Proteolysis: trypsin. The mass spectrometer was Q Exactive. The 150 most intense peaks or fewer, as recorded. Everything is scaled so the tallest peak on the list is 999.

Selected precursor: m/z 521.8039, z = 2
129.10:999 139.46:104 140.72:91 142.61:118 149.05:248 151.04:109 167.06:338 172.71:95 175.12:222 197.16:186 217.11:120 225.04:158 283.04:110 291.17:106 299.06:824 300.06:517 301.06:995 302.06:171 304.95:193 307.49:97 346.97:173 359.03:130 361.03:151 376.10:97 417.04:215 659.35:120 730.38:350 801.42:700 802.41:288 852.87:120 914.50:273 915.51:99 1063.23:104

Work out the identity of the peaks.
y8: 801.42
y7: 730.38
y8 isotope: 802.41
y9: 914.50
y1: 175.12
y6: 659.35
y9 isotope: 915.51

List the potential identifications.
KLAAAENAVR (prob. 99%)